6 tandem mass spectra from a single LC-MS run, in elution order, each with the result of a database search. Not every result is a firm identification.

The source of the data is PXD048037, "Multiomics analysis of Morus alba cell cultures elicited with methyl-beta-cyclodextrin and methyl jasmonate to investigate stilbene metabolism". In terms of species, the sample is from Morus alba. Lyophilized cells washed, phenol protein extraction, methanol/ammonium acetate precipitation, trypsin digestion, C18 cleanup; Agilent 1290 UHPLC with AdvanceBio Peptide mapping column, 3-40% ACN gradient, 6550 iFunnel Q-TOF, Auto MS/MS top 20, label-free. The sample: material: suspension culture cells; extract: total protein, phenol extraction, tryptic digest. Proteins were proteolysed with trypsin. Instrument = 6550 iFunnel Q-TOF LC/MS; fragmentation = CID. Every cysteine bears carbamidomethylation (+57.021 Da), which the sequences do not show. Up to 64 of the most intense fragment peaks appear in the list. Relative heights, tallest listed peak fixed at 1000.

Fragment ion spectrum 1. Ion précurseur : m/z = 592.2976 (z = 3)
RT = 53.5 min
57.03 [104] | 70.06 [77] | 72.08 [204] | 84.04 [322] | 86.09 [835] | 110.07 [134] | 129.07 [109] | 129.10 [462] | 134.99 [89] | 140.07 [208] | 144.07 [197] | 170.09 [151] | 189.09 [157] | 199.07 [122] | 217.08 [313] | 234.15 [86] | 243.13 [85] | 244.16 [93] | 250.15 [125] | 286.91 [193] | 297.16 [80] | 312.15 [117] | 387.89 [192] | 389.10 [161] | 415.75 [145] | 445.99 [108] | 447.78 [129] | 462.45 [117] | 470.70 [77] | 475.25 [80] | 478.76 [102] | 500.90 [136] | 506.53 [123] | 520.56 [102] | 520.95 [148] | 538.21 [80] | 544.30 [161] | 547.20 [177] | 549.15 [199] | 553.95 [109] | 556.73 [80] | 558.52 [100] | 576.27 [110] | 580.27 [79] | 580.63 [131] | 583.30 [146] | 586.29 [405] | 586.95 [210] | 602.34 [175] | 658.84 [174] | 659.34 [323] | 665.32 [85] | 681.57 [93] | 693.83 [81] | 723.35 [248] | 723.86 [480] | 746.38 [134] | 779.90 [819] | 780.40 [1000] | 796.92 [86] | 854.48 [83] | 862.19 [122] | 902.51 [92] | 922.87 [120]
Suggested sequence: DTLENDEEKVGADIVK
ID confidence: highly likely
Chemical formula: C74H123N19O31
Labelled peaks:
57.03 [104] = ? | 70.06 [77] = ? | 72.08 [204] = Imm-V | 84.04 [322] = Imm-E-H2O | 86.09 [835] = Imm-L/I | 110.07 [134] = ? | 129.07 [109] = ? | 129.10 [462] = y1-H2O | 134.99 [89] = ? | 140.07 [208] = ? | 144.07 [197] = ? | 170.09 [151] = ? | 189.09 [157] = a2 | 199.07 [122] = b2-H2O | 217.08 [313] = b2 | 234.15 [86] = ? | 243.13 [85] = ? | 244.16 [93] = ? | 250.15 [125] = ? | 286.91 [193] = ? | 297.16 [80] = ? | 312.15 [117] = b3-H2O | 387.89 [192] = ? | 389.10 [161] = ? | 415.75 [145] = ? | 445.99 [108] = ? | 447.78 [129] = ? | 462.45 [117] = ? | 470.70 [77] = ? | 475.25 [80] = ? | 478.76 [102] = ? | 500.90 [136] = ? | 506.53 [123] = ? | 520.56 [102] = ? | 520.95 [148] = ? | 538.21 [80] = ? | 544.30 [161] = y10^2 | 547.20 [177] = ? | 549.15 [199] = ? | 553.95 [109] = y15^3 | 556.73 [80] = ? | 558.52 [100] = ? | 576.27 [110] = ? | 580.27 [79] = ? | 580.63 [131] = ? | 583.30 [146] = ? | 586.29 [405] = precursor-H2O^3 | 586.95 [210] = ? | 602.34 [175] = y6 | 658.84 [174] = y12^2 | 659.34 [323] = ? | 665.32 [85] = ? | 681.57 [93] = ? | 693.83 [81] = ? | 723.35 [248] = y13^2 | 723.86 [480] = ? | 746.38 [134] = ? | 779.90 [819] = y14^2 | 780.40 [1000] = y14^2 M+1 | 796.92 [86] = ? | 854.48 [83] = ? | 862.19 [122] = ? | 902.51 [92] = ? | 922.87 [120] = ?

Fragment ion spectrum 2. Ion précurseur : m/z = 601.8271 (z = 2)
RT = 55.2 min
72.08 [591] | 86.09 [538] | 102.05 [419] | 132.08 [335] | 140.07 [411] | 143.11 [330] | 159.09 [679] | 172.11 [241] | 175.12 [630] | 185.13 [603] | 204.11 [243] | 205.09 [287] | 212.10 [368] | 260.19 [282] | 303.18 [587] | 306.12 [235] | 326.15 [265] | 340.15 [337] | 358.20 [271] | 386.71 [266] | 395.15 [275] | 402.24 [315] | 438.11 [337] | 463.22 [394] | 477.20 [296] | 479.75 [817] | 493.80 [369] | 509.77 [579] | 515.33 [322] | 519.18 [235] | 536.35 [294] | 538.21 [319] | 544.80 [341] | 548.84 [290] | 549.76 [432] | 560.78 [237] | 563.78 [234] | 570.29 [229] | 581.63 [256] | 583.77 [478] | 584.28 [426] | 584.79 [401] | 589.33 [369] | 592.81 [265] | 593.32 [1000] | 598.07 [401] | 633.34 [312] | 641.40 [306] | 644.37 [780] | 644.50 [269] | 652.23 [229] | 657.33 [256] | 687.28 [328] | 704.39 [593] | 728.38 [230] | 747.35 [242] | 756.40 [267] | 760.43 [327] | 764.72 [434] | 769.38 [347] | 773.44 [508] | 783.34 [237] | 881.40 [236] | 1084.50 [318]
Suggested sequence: ALWQASLNATK
ID confidence: about even
Labelled peaks:
72.08 [591] = ? | 86.09 [538] = Imm-L/I | 102.05 [419] = ? | 132.08 [335] = ? | 140.07 [411] = ? | 143.11 [330] = ? | 159.09 [679] = Imm-W | 172.11 [241] = ? | 175.12 [630] = ? | 185.13 [603] = b2 | 204.11 [243] = ? | 205.09 [287] = ? | 212.10 [368] = ? | 260.19 [282] = ? | 303.18 [587] = ? | 306.12 [235] = ? | 326.15 [265] = ? | 340.15 [337] = ? | 358.20 [271] = ? | 386.71 [266] = ? | 395.15 [275] = ? | 402.24 [315] = ? | 438.11 [337] = ? | 463.22 [394] = ? | 477.20 [296] = ? | 479.75 [817] = ? | 493.80 [369] = ? | 509.77 [579] = y9^2 | 515.33 [322] = ? | 519.18 [235] = ? | 536.35 [294] = ? | 538.21 [319] = ? | 544.80 [341] = ? | 548.84 [290] = ? | 549.76 [432] = ? | 560.78 [237] = ? | 563.78 [234] = ? | 570.29 [229] = b5 | 581.63 [256] = ? | 583.77 [478] = ? | 584.28 [426] = ? | 584.79 [401] = ? | 589.33 [369] = ? | 592.81 [265] = precursor-H2O^2 | 593.32 [1000] = precursor-NH3^2 | 598.07 [401] = ? | 633.34 [312] = y6 | 641.40 [306] = ? | 644.37 [780] = ? | 644.50 [269] = ? | 652.23 [229] = ? | 657.33 [256] = b6 | 687.28 [328] = ? | 704.39 [593] = y7 | 728.38 [230] = ? | 747.35 [242] = ? | 756.40 [267] = ? | 760.43 [327] = ? | 764.72 [434] = ? | 769.38 [347] = ? | 773.44 [508] = ? | 783.34 [237] = ? | 881.40 [236] = ? | 1084.50 [318] = ?

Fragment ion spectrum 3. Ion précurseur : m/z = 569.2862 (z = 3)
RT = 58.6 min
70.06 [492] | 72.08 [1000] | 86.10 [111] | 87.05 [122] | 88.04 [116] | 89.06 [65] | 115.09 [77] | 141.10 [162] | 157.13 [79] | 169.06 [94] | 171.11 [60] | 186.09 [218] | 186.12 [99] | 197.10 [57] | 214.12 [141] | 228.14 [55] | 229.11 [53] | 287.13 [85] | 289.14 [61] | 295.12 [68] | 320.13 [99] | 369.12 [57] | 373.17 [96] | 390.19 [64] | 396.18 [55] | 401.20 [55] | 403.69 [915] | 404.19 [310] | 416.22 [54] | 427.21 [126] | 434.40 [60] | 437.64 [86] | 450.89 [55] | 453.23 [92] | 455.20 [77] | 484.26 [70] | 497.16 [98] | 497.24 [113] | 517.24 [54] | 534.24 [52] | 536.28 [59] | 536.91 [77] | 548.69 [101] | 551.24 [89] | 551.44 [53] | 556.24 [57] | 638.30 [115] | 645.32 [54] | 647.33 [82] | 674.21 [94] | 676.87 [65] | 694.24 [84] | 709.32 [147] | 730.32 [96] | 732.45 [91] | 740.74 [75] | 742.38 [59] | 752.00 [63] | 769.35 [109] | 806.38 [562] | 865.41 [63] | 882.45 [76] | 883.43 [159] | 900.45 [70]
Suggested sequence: GQTWTLNVPAGTSM(+15.99)AR
ID confidence: highly likely
Chemical formula: C72H116N22O24S
Labelled peaks:
70.06 [492] = Imm-P | 72.08 [1000] = Imm-V | 86.10 [111] = Imm-L/I | 87.05 [122] = Imm-N | 88.04 [116] = ? | 89.06 [65] = ? | 115.09 [77] = ? | 141.10 [162] = ? | 157.13 [79] = ? | 169.06 [94] = b2-NH3 | 171.11 [60] = ? | 186.09 [218] = b2 | 186.12 [99] = internal NV-CO | 197.10 [57] = y3^2 | 214.12 [141] = internal NV | 228.14 [55] = ? | 229.11 [53] = ? | 287.13 [85] = b3 | 289.14 [61] = ? | 295.12 [68] = ? | 320.13 [99] = ? | 369.12 [57] = ? | 373.17 [96] = ? | 390.19 [64] = ? | 396.18 [55] = ? | 401.20 [55] = ? | 403.69 [915] = y8^2 | 404.19 [310] = ? | 416.22 [54] = ? | 427.21 [126] = ? | 434.40 [60] = ? | 437.64 [86] = ? | 450.89 [55] = ? | 453.23 [92] = y9^2 | 455.20 [77] = b4-H2O | 484.26 [70] = ? | 497.16 [98] = ? | 497.24 [113] = ? | 517.24 [54] = internal QTWT | 534.24 [52] = ? | 536.28 [59] = ? | 536.91 [77] = ? | 548.69 [101] = ? | 551.24 [89] = ? | 551.44 [53] = ? | 556.24 [57] = b5-H2O | 638.30 [115] = y6 | 645.32 [54] = ? | 647.33 [82] = ? | 674.21 [94] = ? | 676.87 [65] = ? | 694.24 [84] = ? | 709.32 [147] = y7 | 730.32 [96] = ? | 732.45 [91] = ? | 740.74 [75] = ? | 742.38 [59] = y8-CH4SO | 752.00 [63] = ? | 769.35 [109] = ? | 806.38 [562] = y8 | 865.41 [63] = ? | 882.45 [76] = b8-H2O | 883.43 [159] = b8-NH3 | 900.45 [70] = b8

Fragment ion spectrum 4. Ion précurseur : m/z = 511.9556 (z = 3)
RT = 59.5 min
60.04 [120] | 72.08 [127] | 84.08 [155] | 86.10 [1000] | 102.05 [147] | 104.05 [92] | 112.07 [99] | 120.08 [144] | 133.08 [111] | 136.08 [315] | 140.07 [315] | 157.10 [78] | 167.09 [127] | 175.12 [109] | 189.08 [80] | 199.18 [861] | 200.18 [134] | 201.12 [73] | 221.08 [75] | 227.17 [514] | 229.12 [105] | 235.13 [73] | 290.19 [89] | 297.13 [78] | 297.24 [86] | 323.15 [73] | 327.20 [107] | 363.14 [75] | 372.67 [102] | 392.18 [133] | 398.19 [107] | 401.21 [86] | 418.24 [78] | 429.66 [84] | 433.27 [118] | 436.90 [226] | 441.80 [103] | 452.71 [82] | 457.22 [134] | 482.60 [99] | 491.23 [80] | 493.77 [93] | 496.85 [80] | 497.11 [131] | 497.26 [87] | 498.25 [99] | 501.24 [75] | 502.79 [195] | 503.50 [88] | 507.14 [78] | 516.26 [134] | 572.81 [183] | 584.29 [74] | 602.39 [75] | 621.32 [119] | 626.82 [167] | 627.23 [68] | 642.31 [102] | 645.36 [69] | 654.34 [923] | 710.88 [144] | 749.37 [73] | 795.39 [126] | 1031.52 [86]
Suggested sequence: LLYLDTFHEVKR
ID confidence: highly likely
Chemical formula: C72H112N18O19
Labelled peaks:
60.04 [120] = ? | 72.08 [127] = Imm-V | 84.08 [155] = Imm-K-NH3 | 86.10 [1000] = Imm-L/I | 102.05 [147] = Imm-E | 104.05 [92] = ? | 112.07 [99] = ? | 120.08 [144] = Imm-F | 133.08 [111] = ? | 136.08 [315] = Imm-Y | 140.07 [315] = ? | 157.10 [78] = ? | 167.09 [127] = ? | 175.12 [109] = y1 | 189.08 [80] = ? | 199.18 [861] = a2 | 200.18 [134] = ? | 201.12 [73] = internal LD-CO | 221.08 [75] = ? | 227.17 [514] = b2 | 229.12 [105] = internal LD | 235.13 [73] = ? | 290.19 [89] = ? | 297.13 [78] = ? | 297.24 [86] = ? | 323.15 [73] = ? | 327.20 [107] = ? | 363.14 [75] = ? | 372.67 [102] = ? | 392.18 [133] = internal YLD | 398.19 [107] = ? | 401.21 [86] = ? | 418.24 [78] = ? | 429.66 [84] = ? | 433.27 [118] = ? | 436.90 [226] = ? | 441.80 [103] = ? | 452.71 [82] = ? | 457.22 [134] = ? | 482.60 [99] = ? | 491.23 [80] = ? | 493.77 [93] = ? | 496.85 [80] = ? | 497.11 [131] = ? | 497.26 [87] = ? | 498.25 [99] = ? | 501.24 [75] = ? | 502.79 [195] = ? | 503.50 [88] = ? | 507.14 [78] = ? | 516.26 [134] = y8^2 | 572.81 [183] = y9^2 | 584.29 [74] = ? | 602.39 [75] = ? | 621.32 [119] = ? | 626.82 [167] = ? | 627.23 [68] = ? | 642.31 [102] = ? | 645.36 [69] = ? | 654.34 [923] = y10^2 | 710.88 [144] = y11^2 | 749.37 [73] = ? | 795.39 [126] = ? | 1031.52 [86] = y8

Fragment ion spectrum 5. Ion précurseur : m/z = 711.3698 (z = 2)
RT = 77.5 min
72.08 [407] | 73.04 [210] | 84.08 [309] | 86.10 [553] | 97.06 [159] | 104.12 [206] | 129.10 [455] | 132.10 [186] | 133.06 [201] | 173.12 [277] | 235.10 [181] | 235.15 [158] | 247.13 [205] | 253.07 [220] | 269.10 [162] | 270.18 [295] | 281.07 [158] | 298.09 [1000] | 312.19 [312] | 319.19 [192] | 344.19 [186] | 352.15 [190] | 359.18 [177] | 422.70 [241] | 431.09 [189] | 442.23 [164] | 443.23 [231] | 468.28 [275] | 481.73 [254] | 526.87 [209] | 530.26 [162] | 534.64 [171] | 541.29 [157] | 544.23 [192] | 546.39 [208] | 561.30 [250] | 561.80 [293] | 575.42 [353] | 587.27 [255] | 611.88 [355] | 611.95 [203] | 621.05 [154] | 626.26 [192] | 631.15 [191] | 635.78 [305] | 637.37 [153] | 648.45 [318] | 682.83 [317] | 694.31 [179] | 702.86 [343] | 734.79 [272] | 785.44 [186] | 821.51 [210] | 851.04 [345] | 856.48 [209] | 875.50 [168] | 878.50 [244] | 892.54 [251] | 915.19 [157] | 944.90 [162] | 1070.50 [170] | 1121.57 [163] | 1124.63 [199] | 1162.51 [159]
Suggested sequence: CHFVAIDIFTAK
ID confidence: highly likely
Chemical formula: C66H100N16O17S
Labelled peaks:
72.08 [407] = Imm-V | 73.04 [210] = ? | 84.08 [309] = ? | 86.10 [553] = Imm-L/I | 97.06 [159] = ? | 104.12 [206] = ? | 129.10 [455] = y1-H2O | 132.10 [186] = ? | 133.06 [201] = ? | 173.12 [277] = ? | 235.10 [181] = ? | 235.15 [158] = ? | 247.13 [205] = ? | 253.07 [220] = ? | 269.10 [162] = ? | 270.18 [295] = ? | 281.07 [158] = ? | 298.09 [1000] = b2 | 312.19 [312] = ? | 319.19 [192] = y3 | 344.19 [186] = ? | 352.15 [190] = ? | 359.18 [177] = ? | 422.70 [241] = ? | 431.09 [189] = ? | 442.23 [164] = ? | 443.23 [231] = ? | 468.28 [275] = ? | 481.73 [254] = ? | 526.87 [209] = ? | 530.26 [162] = ? | 534.64 [171] = ? | 541.29 [157] = ? | 544.23 [192] = b4 | 546.39 [208] = ? | 561.30 [250] = ? | 561.80 [293] = ? | 575.42 [353] = ? | 587.27 [255] = ? | 611.88 [355] = ? | 611.95 [203] = ? | 621.05 [154] = ? | 626.26 [192] = ? | 631.15 [191] = ? | 635.78 [305] = ? | 637.37 [153] = ? | 648.45 [318] = ? | 682.83 [317] = ? | 694.31 [179] = ? | 702.86 [343] = ? | 734.79 [272] = ? | 785.44 [186] = ? | 821.51 [210] = ? | 851.04 [345] = ? | 856.48 [209] = ? | 875.50 [168] = ? | 878.50 [244] = ? | 892.54 [251] = ? | 915.19 [157] = ? | 944.90 [162] = ? | 1070.50 [170] = ? | 1121.57 [163] = ? | 1124.63 [199] = y10 | 1162.51 [159] = ?

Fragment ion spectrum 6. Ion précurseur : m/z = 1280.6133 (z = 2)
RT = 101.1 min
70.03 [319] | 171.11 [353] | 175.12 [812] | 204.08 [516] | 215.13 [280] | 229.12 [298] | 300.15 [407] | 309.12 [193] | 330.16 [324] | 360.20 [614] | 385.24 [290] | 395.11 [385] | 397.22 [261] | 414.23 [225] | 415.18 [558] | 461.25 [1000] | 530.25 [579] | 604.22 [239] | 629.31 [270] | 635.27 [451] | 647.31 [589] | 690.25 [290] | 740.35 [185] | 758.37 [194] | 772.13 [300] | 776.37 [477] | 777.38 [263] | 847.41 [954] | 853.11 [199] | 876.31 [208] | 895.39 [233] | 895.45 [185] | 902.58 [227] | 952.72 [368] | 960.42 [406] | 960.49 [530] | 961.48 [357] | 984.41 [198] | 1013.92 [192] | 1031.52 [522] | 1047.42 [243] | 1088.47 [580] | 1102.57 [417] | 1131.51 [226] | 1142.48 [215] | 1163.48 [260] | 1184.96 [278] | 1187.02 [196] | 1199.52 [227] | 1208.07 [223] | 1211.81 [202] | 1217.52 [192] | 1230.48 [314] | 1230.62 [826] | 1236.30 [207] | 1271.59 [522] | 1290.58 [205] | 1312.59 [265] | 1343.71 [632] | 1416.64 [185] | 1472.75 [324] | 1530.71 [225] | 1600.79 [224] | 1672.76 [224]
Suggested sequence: AVELDTESDGAEIQAALAEWTGQR
ID confidence: almost certain
Chemical formula: C108H170N30O42
Labelled peaks:
70.03 [319] = ? | 171.11 [353] = b2 | 175.12 [812] = y1 | 204.08 [516] = ? | 215.13 [280] = ? | 229.12 [298] = internal VE | 300.15 [407] = b3 | 309.12 [193] = ? | 330.16 [324] = ? | 360.20 [614] = y3 | 385.24 [290] = ? | 395.11 [385] = ? | 397.22 [261] = ? | 414.23 [225] = ? | 415.18 [558] = ? | 461.25 [1000] = y4 | 530.25 [579] = ? | 604.22 [239] = ? | 629.31 [270] = b6 | 635.27 [451] = ? | 647.31 [589] = y5 | 690.25 [290] = ? | 740.35 [185] = b7-H2O | 758.37 [194] = b7 | 772.13 [300] = ? | 776.37 [477] = y6 | 777.38 [263] = ? | 847.41 [954] = y7 | 853.11 [199] = ? | 876.31 [208] = ? | 895.39 [233] = ? | 895.45 [185] = ? | 902.58 [227] = ? | 952.72 [368] = ? | 960.42 [406] = b9 | 960.49 [530] = y8 | 961.48 [357] = ? | 984.41 [198] = ? | 1013.92 [192] = ? | 1031.52 [522] = y9 | 1047.42 [243] = ? | 1088.47 [580] = b11 | 1102.57 [417] = y10 | 1131.51 [226] = ? | 1142.48 [215] = ? | 1163.48 [260] = ? | 1184.96 [278] = ? | 1187.02 [196] = y22-NH3^2 | 1199.52 [227] = b12-H2O | 1208.07 [223] = ? | 1211.81 [202] = ? | 1217.52 [192] = b12 | 1230.48 [314] = ? | 1230.62 [826] = y11 | 1236.30 [207] = ? | 1271.59 [522] = precursor-H2O^2 | 1290.58 [205] = ? | 1312.59 [265] = b13-H2O | 1343.71 [632] = y12 | 1416.64 [185] = ? | 1472.75 [324] = y13 | 1530.71 [225] = ? | 1600.79 [224] = y15 | 1672.76 [224] = ?